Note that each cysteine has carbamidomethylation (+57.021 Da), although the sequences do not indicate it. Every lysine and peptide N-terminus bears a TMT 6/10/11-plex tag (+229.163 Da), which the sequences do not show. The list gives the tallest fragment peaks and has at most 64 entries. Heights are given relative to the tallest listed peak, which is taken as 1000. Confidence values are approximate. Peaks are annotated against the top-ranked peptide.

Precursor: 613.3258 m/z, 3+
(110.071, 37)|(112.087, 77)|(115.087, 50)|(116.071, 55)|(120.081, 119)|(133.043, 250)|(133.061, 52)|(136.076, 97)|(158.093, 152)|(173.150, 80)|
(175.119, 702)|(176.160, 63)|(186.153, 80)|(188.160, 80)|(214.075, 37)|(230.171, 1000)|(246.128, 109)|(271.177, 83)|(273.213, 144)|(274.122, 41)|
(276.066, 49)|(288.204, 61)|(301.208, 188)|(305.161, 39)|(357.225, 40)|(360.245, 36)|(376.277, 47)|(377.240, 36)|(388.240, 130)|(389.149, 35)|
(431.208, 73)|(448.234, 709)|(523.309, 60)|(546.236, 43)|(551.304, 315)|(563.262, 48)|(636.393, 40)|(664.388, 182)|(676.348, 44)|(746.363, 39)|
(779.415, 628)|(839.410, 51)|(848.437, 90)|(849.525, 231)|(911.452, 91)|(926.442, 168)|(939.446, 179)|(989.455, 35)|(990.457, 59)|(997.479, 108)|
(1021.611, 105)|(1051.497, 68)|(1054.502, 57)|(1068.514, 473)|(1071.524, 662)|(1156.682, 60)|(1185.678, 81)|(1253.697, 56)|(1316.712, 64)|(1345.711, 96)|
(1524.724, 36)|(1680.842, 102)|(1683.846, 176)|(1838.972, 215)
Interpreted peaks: tag ion 230.171; y1 175.119; imm C(cam) 133.043; b3 849.525; y1-NH3 158.093; imm F 120.081; b5 1021.611; imm Y 136.076; imm R-NH3 112.087; y2-NH3 305.161; b1 377.240; y8 989.455
Candidate: FKDTAYCATFR, probability 0.90
PTMs: only the fixed ones | Theoretical neutral mass: 1836.9598 Da | Matched intensity: 30% | Protein match: U3 small nucleolar RNA-associated protein 15 homolog (UTP15, Q8TED0) | Protein positions: 79-89 | Species: Homo sapiens | Order taken from the database: K2-D3, T4-A5, Y6-F10

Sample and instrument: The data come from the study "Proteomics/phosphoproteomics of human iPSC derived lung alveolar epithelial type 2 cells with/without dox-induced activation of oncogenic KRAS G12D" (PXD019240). Origin (species): Homo sapiens. Conditions of this sample: strain: iPSC line with NKX2-1 GFP and SFTPC tdTomato reporters; material: iPSC-derived alveolar epithelial type 2 cells; genotype: doxycycline-inducible KRAS G12D in AAVS1; extract: whole proteome; tmt mix: doxycycline vs vehicle. Peptides were generated by digestion with trypsin. For these measurements the instrument was Q Exactive HF-X. Where isotope peaks gave a fragment's charge, it was converted to its singly charged m/z.